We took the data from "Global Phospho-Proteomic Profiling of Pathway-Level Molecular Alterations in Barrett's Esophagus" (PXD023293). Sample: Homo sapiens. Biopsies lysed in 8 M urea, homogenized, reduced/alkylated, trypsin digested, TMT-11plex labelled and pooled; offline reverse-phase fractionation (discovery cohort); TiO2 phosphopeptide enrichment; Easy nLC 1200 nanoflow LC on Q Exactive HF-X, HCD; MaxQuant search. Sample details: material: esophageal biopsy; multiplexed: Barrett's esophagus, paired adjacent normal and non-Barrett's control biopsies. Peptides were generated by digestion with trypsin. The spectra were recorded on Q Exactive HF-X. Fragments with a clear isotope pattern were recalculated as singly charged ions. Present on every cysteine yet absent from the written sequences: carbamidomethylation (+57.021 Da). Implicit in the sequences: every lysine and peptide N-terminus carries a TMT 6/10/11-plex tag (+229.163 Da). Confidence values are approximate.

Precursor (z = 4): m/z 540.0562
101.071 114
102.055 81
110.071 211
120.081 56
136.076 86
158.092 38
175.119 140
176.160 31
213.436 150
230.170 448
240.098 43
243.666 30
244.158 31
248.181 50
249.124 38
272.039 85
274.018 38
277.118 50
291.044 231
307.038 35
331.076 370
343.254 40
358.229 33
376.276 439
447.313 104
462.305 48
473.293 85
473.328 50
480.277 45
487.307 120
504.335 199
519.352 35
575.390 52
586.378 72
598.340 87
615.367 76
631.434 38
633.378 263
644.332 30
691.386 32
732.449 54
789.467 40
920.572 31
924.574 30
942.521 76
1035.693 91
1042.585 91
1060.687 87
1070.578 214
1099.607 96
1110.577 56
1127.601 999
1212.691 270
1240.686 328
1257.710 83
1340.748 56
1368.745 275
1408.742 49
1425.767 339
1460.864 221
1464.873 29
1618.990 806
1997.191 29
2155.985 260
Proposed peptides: {"QREELGQGLQGVEQK": "99%"}
Formula: C86[13C]8H159N25[15N]2O30
Calculated monoisotopic mass: 2156.1955 Da
Precursor error: +0.1 ppm
Matched intensity: 54%
Bonds covered: 10 of 14
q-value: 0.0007
Protein match: Cytoskeleton-associated protein 4 (CKAP4, Q07065)
Taxon: Homo sapiens
Assigned peaks: 101.07 [imm. Q], 102.06 [imm. E], 230.17 [intact tag], 244.16 [y2-NH3++], 358.23 [b1], 376.28 [y1], 487.31 [y2-NH3], 504.34 [y2], 615.37 [y3-H2O], 633.38 [y3], 732.45 [y4], 789.47 [y5], 942.52 [b6], 1042.59 [a7], 1070.58 [b7], 1099.61 [a8], 1110.58 [b8-NH3], 1127.60 [b8], 1212.69 [a9], 1240.69 [b9], 1340.75 [a10], 1368.75 [b10], 1408.74 [b11-NH3], 1425.77 [b11]